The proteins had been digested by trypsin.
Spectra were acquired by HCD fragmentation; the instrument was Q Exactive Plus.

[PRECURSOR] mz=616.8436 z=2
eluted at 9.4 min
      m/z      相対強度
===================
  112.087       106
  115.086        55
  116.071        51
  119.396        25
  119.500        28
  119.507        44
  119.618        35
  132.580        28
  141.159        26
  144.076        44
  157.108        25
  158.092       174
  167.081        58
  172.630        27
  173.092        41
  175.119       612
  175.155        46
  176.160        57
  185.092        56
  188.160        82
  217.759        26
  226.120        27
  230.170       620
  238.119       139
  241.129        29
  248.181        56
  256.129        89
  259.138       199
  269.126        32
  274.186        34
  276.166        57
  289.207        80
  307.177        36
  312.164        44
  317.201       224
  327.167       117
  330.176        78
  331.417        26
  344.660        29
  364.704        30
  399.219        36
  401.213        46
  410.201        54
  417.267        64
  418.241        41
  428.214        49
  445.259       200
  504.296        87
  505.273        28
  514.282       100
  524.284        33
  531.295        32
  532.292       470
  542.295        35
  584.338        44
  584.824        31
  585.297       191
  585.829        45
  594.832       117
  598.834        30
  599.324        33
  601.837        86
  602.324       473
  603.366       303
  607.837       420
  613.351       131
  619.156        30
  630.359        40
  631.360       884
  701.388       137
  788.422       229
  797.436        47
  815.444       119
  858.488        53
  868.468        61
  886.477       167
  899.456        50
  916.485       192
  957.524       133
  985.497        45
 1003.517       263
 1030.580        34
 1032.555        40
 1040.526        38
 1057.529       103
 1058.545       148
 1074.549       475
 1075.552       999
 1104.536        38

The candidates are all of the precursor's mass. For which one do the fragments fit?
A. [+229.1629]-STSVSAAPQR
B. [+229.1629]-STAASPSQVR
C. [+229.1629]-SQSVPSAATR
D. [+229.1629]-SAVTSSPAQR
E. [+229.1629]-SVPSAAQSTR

C
Matched ions (b and y): 7 for A, 5 for B, 15 for C, 3 for D and 5 for E.

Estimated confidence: high, 99%
Fragment assignments: 631.36 -> b4 | 230.17 -> cleaved tag | 175.12 -> y1 | 602.32 -> y6 | 532.29 -> b3 | 607.84 -> precursor-18^2+ | 603.37 -> a4 | 788.42 -> y8 | 317.20 -> b1 | 445.26 -> b2 | 259.14 -> y2-17 | 916.49 -> y9 | 585.30 -> y6-17 | 158.09 -> y1-17 | 886.48 -> b7 | 238.12 -> internal PSA-18 | 701.39 -> y7 | 957.52 -> b8 | 613.35 -> b4-18 | 815.44 -> b6 | 327.17 -> internal PSAA | 112.09 -> Imm-R-17 | 514.28 -> b3-18 | 256.13 -> internal PSA | 504.30 -> a3 | 289.21 -> a1 | 330.18 -> y3-17 | 417.27 -> a2 | 868.47 -> b7-18 | 167.08 -> internal PS-18 | 276.17 -> y2 | 185.09 -> internal PS | 858.49 -> a7 | 899.46 -> y9-17 | 428.21 -> internal PSAAT | 797.44 -> b6-18 | 401.21 -> y4-17 | 418.24 -> y4 | 173.09 -> internal AT | 505.27 -> y5 | 157.11 -> y1-18